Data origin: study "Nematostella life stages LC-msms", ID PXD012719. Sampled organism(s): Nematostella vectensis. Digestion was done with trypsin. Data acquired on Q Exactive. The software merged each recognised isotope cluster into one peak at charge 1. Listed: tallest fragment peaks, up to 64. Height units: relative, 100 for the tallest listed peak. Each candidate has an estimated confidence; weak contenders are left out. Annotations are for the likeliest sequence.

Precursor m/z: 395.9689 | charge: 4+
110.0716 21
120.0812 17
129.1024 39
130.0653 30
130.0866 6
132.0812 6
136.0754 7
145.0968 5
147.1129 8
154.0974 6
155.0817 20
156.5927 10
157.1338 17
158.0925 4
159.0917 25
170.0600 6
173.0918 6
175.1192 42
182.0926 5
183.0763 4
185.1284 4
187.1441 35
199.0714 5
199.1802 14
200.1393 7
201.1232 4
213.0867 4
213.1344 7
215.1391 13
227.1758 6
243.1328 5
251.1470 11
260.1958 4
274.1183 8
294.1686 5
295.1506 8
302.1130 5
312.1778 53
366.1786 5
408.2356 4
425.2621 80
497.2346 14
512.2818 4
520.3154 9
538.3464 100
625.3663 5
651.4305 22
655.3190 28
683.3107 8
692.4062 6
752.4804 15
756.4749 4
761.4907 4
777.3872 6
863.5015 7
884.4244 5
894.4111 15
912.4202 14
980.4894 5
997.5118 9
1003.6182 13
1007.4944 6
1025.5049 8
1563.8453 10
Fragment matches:
175.1192: y1
312.1778: y2
156.5927: y2 2+
425.2621: y3
213.1344: y3 2+
538.3464: y4
651.4305: y5
752.4804: y6
158.0925: y1-NH3
294.1686: y2-H2O
295.1506: y2-NH3
408.2356: y3-NH3
182.0926: b2-H2O
183.0763: b2-NH3
497.2346: b5-NH3
683.3107: b6-NH3
912.4202: b8-H2O
1025.5049: b9-H2O
187.1441: TI-CO internal
199.1802: IL-CO internal
200.1393: AK internal
215.1391: TI internal
227.1758: IL internal
274.1183: DW-CO internal
302.1130: DW internal
110.0716: imm(H)
159.0917: imm(W)
Shortlist:
1. QAAKDWETILLHR, probability 0.99
Modifications: none; Molecular formula: C71H113N21O20; Calculated monoisotopic mass: 1579.8471 Da; Precursor mass error: -0.4 ppm; Cleavages seen: 6 of 12; Source protein: Uncharacterized protein (NEMVEDRAFT_v1g205929, A7S2U5); Protein positions: 158-170; Protein's organism: Nematostella vectensis; Neutral mass: 1579.846 Da; Residues whose order the peaks leave open: Q1-E7